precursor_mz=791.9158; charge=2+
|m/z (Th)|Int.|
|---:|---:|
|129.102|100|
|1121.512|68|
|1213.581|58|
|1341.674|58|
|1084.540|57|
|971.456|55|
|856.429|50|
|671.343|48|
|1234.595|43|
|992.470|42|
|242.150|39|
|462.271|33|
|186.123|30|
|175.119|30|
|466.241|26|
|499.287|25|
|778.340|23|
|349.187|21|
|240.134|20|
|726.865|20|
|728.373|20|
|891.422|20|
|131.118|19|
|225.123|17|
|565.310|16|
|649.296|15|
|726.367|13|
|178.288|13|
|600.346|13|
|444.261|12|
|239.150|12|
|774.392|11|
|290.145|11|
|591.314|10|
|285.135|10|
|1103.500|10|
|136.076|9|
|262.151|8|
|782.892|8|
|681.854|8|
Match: IQKEIDQYVGFSR
Reliability: near certain
Chemical formula: C71H111N19O22; Monoisotopic mass: 1581.8151 Da; Matched intensity: 50%; Bond coverage: 10 of 12; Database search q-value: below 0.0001
Annotated peaks: y10 at 1213.581; y11 at 1341.674; y9 at 1084.540; y8 at 971.456; y7 at 856.429; y11++ at 671.343; b2 at 242.150; y1 at 175.119; y4 at 466.241; b4 at 499.287; y12-NH3++ at 726.865; y6 at 728.373; b2-NH3 at 225.123; y5 at 565.310; y12-H2O++ at 726.367; immonium Y at 136.076; y2 at 262.151

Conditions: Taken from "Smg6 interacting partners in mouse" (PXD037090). The sample derives from Mus musculus. Experimental condition: material: chromatoid body from testis; genotype: Smg6 germ-cell conditional knockout (Ngn3-Cre); extract: DDX4 immunoprecipitation (chromatoid body isolation). The digesting enzyme was trypsin. The fragmentation method was HCD, and the measurements were made on LTQ Orbitrap Elite.